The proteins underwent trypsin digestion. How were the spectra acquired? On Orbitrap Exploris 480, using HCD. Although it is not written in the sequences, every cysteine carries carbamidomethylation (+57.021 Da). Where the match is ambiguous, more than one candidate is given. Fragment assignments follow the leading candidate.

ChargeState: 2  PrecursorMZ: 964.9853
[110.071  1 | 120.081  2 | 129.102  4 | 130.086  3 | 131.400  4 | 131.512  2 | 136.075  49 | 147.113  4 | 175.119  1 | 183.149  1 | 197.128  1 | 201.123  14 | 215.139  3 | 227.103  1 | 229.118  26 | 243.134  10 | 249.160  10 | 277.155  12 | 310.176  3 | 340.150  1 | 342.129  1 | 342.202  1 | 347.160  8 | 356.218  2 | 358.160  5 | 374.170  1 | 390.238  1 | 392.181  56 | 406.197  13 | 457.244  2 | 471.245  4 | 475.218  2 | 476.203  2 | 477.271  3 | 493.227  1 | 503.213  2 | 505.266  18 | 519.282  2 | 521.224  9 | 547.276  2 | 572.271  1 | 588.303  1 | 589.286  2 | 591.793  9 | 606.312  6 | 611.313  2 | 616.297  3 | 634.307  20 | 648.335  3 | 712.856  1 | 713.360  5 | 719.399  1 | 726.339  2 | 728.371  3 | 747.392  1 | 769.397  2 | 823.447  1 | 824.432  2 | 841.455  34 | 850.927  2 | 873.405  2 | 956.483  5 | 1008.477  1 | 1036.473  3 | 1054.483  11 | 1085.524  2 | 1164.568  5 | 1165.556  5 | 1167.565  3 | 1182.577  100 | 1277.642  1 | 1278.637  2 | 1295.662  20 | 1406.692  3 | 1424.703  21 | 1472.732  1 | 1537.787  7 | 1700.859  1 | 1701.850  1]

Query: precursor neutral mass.
A neutral mass of 1927.956 Da follows from (m/z − 1.00728) × 2.

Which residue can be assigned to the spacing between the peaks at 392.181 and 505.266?
Peak-to-peak difference 113.085; matches leucine or isoleucine (L/I), residue mass 113.084.

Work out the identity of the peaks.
{"1182.577": "y9", "392.181": "b3", "136.075": "Imm-Y", "841.455": "y6", "229.118": "b2", "1424.703": "y11", "634.307": "b5", "1295.662": "y10", "505.266": "b4", "201.123": "a2", "406.197": "internal YIE", "277.155": "internal LY", "249.160": "internal LY-28", "243.134": "internal IE", "591.793": "y9^2", "1537.787": "y12", "606.312": "a5", "1165.556": "y9-17", "358.160": "internal EDI", "956.483": "y7", "1164.568": "y9-18", "147.113": "y1", "129.102": "y1-18", "1406.692": "y11-18", "215.139": "internal IE-28", "728.371": "y5", "130.086": "y1-17", "648.335": "y10^2", "616.297": "b5-18", "477.271": "a4", "310.176": "y2", "726.339": "internal PEDIRD", "519.282": "internal LYIE", "1085.524": "y8", "120.081": "Imm-F", "769.397": "y12^2", "457.244": "y3", "356.218": "internal IEI", "611.313": "internal PEDIR", "850.927": "y13^2", "1278.637": "y10-17", "824.432": "y6-17", "1701.850": "y13 M+1", "342.129": "internal PED", "374.170": "b3-18", "572.271": "y4", "1472.732": "b12", "823.447": "y6-18", "1277.642": "y10-18", "1700.859": "y13", "712.856": "y11^2", "340.150": "internal EDI-18", "747.392": "b6", "719.399": "a6", "227.103": "internal PE", "390.238": "internal LYI"}

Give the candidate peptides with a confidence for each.
1) DLYIEIPEDIRDFYK (0.99)